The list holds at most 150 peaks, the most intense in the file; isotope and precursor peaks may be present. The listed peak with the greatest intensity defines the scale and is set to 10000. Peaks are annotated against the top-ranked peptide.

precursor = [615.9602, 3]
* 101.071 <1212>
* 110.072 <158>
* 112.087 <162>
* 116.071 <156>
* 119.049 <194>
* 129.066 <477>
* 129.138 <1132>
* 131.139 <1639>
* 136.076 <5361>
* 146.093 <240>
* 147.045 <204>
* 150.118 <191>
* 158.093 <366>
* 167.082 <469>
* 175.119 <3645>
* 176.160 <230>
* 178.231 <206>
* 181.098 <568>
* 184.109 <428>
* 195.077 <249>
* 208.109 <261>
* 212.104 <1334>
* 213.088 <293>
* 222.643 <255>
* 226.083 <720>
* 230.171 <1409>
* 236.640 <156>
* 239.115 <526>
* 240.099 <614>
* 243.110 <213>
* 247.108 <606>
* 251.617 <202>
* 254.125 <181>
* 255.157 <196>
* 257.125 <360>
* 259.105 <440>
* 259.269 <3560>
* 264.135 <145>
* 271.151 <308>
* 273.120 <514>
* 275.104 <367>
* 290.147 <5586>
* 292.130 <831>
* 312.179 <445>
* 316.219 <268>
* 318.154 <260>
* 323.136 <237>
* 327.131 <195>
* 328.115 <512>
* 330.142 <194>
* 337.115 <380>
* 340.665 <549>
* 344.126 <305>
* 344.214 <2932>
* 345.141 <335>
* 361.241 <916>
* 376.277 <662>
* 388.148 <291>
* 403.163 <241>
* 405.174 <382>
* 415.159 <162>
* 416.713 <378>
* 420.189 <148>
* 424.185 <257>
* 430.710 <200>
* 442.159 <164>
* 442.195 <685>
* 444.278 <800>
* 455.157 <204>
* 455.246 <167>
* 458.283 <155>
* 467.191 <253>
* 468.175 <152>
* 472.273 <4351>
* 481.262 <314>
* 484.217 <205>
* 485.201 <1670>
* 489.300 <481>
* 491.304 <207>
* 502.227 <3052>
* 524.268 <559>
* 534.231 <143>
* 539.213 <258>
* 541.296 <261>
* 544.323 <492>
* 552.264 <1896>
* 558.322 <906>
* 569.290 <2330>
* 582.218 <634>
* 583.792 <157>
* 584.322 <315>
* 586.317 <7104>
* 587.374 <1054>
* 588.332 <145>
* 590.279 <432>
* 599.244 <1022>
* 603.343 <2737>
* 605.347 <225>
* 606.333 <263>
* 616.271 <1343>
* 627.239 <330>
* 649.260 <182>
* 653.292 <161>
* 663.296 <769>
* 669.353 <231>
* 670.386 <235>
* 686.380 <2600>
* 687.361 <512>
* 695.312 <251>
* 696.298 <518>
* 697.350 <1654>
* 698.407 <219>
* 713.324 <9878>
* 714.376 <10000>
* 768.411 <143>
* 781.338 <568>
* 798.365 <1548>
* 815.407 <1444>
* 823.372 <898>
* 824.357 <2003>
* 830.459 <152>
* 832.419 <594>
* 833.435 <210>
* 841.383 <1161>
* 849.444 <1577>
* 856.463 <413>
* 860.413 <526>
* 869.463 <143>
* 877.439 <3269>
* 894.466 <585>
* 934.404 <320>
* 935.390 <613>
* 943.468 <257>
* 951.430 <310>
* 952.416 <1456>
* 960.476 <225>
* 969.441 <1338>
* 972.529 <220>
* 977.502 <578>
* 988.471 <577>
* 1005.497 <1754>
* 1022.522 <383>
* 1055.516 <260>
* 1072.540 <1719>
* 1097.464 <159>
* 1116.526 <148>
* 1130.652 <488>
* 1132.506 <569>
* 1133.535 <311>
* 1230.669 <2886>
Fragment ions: y1 +R at 175.119; y2 +D at 290.147; y3 +D at 405.174; y4 +P at 502.227; y4++ at 251.617; y6 +PN at 713.324; y7 +Q at 841.383; y8 +Q at 969.441; y9 +Y at 1132.506; b1 +[+229.1629]-N at 344.214; b2 +Q at 472.273; b3 +N at 586.317; b4 +Q at 714.376; b5 +Y at 877.439; b6 +Q at 1005.497; y1-NH3 at 158.093; y2-NH3 at 273.120; y3-NH3 at 388.148; y4-H2O at 484.217; y4-NH3 at 485.201; y5-NH3 at 599.244; y6-H2O at 695.312; y6-NH3 at 696.298; y7-H2O at 823.372; y7-NH3 at 824.357; y8-H2O at 951.430; y8-NH3 at 952.416; b2-NH3 at 455.246; b3-NH3 at 569.290; b4-NH3 at 697.350; b5-NH3 at 860.413; b6-NH3 at 988.471; b7-NH3 at 1116.526; a1 at 316.219; a2 at 444.278; a3 at 558.322; a4 at 686.380; a5 at 849.444; a6 at 977.502; int PN-CO at 184.109; int PN at 212.104; int PD at 213.088; int QN at 243.110; int QQ at 257.125; int QY-CO at 264.135; int QY at 292.130; int NPD at 327.131; int PDD at 328.115; int QYQ at 420.189; int PNPD at 424.185; int NPDD at 442.159; int QNQY at 534.231; int PNPDD at 539.213; Imm-Q at 101.071; Imm-R-NH3 at 112.087; Imm-Y at 136.076; tag ion at 230.171; tag reporter at 129.138; tag reporter at 131.139
Peptide call: [+229.1629]-NQNQYQQPNPDDR, 99%
Mods: a TMT 6/10/11-plex tag on the N-terminus
Elemental formula: C73[13C]4H117N24[15N]O28
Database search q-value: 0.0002
Protein match: Small, acid-soluble spore protein Tlp (tlp, Q45060)

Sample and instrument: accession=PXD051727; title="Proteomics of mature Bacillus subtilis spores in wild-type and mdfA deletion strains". The sample was obtained from Bacillus subtilis PY79. Conditions of this sample: strain: PY79; material: mature spores; extract: high pH reversed-phase peptide fraction; fraction: 1. Cleavage enzyme: trypsin. Recorded on Orbitrap Fusion.